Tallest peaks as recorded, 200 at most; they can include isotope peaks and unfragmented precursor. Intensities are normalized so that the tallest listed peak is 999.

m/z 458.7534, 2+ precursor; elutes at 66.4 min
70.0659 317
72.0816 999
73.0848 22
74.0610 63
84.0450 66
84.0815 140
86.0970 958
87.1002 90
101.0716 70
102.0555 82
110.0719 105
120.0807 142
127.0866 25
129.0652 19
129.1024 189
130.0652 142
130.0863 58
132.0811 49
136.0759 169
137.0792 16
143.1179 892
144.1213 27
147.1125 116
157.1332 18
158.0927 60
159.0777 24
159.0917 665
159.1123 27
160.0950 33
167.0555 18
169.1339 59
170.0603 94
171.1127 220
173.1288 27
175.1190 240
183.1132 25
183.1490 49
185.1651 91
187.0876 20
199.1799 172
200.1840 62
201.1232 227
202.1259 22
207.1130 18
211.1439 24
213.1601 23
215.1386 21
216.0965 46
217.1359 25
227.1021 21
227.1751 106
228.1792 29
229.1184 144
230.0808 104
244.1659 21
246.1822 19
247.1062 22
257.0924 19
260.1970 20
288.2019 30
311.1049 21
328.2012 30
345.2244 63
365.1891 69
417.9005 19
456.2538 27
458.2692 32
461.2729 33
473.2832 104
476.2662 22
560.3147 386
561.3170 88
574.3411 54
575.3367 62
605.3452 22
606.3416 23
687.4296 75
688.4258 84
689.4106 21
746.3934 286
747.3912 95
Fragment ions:
175.1190	y1+
288.2019	y2+
345.2244	y3+
473.2832	y4+
560.3147	y5+
746.3934	y6+
171.1127	b2+
158.0927	y1-NH3+
328.2012	y3-NH3+
456.2538	y4-NH3+
365.1891	y6-NH3++
143.1179	a2+
216.0965	int. SQ
72.0816	immonium V
84.0450	immonium Q-NH3
86.0970	immonium L/I
101.0716	immonium Q
159.0917	immonium W
73.0848	immonium V M+1
87.1002	immonium L/I M+1
144.1213	a2+ M+1
160.0950	immonium W M+1
561.3170	y5+ M+1
747.3912	y6+ M+1
Candidate sequences: {"AVWSQGIR": "very strong"}
Mods: none
Elemental formula: C41H65N13O11
Monoisotopic mass: 915.4926 Da
Mass error: -0.4 ppm
Intensity explained: 60%
Bond coverage: 6 of 7
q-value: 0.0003
Measured neutral mass: 915.492 Da
Order not shown by the fragments: A1-V2

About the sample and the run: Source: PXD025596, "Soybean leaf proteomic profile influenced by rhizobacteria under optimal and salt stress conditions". Biological source: Glycine max. Recorded for this sample: material: leaf; setting: growth chamber, vermiculite; time: 28 days after planting. Proteolysis was carried out with trypsin. MS used: Q Exactive HF.